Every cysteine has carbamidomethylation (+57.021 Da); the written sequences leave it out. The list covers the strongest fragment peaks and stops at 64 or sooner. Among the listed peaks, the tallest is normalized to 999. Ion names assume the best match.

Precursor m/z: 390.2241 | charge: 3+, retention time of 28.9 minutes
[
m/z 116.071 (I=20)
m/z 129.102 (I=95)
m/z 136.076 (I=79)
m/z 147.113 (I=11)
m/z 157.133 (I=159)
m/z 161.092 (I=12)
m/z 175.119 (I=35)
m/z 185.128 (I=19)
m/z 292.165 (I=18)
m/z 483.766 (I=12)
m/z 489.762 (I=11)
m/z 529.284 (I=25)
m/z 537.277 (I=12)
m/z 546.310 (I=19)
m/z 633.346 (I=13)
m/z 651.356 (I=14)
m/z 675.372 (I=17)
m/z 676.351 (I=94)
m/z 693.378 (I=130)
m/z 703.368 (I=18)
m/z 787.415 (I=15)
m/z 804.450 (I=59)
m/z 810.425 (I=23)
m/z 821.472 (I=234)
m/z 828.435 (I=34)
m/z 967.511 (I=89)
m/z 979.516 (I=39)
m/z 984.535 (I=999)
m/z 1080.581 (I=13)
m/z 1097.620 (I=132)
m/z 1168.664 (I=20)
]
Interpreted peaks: 175.119 y1, 546.310 y4, 693.378 y5, 821.472 y6, 984.535 y7, 1097.620 y8, 185.128 b2, 529.284 y4-NH3, 675.372 y5-H2O, 676.351 y5-NH3, 804.450 y6-NH3, 967.511 y7-NH3, 483.766 y7-H2O²⁺, 157.133 a2, 1168.664 parent, 292.165 internal YK, 136.076 Imm-Y
Matches: {"AIYKFQSRR": 0.99}
Mods: none | Mass error: -0.7 ppm | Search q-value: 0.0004 | Source protein: Probable U3 small nucleolar RNA-associated protein 11 (UTP11, Q9Y3A2) | Location: 243-251 | Neutral mass: 1167.650 Da | Stretches of unproven order: Q6-R8

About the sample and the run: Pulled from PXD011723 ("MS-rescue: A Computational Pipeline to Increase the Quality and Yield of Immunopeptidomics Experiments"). The specimen is from Homo sapiens. Detergent lysis, W6/32 anti-HLA class I immunoprecipitation, acid elution, reversed-phase prefractionation pooled into two fractions (odd/even), nano-UPLC-MS/MS on Orbitrap Fusion Lumos, unspecific cleavage, label-free. The peptides were measured without protease digestion. The mass spectrometer used for acquisition was Orbitrap Fusion Lumos.